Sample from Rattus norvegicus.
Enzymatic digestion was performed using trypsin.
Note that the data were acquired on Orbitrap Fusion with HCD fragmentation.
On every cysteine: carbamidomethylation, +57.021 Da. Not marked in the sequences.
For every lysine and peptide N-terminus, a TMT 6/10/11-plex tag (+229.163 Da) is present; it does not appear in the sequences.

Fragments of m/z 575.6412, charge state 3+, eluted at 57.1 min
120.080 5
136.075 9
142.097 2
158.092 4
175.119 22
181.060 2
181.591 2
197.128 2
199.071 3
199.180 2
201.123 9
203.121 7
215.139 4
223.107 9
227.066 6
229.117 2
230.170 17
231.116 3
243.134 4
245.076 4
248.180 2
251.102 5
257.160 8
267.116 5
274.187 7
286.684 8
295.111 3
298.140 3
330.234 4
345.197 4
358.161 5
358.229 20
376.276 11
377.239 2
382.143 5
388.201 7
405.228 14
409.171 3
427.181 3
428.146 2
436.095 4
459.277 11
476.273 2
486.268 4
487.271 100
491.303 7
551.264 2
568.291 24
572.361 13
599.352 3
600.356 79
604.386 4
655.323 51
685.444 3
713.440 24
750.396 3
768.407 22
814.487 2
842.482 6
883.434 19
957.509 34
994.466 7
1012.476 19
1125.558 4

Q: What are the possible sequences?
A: QEIIEDLSYMVR
Reliability: confident, 99%
Next best: none in contention

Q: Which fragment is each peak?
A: 136.08: Y immonium | 158.09: y(1)-NH3 | 175.12: y(1) | 201.12: internal-LS | 203.12: internal-MV-CO | 215.14: internal-EI-CO | 223.11: internal-SY-CO | 227.07: internal-ED-H2O | 229.12: internal-DL | 230.17: cleaved tag | 231.12: internal-MV | 243.13: internal-EI | 245.08: internal-ED | 251.10: internal-SY | 257.16: y(2)-NH3 | 267.12: internal-YM-CO | 274.19: y(2) | 295.11: internal-YM | 330.23: a(1) | 358.16: internal-IED | 358.23: b(1) | 382.14: internal-SYM | 388.20: y(3)-NH3 | 405.23: y(3) | 459.28: a(2) | 487.27: b(2) | 551.26: y(4)-NH3 | 568.29: y(4) | 572.36: a(3) | 600.36: b(3) | 655.32: y(5) | 685.44: a(4) | 713.44: b(4) | 750.40: y(6)-H2O | 768.41: y(6) | 814.49: a(5) | 842.48: b(5) | 883.43: y(7) | 957.51: b(6) | 994.47: y(8)-H2O | 1012.48: y(8) | 1125.56: y(9)

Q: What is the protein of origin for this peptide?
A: Protein argonaute-1 (Ago1, A0A8I5Y871), residues 645 to 656.

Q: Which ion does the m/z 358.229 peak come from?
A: That's b(1) at m/z 358.229, in other words the first residue (Q), charge 1+.

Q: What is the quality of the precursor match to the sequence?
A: 0.0 ppm, based on a calculated m/z of 575.6412.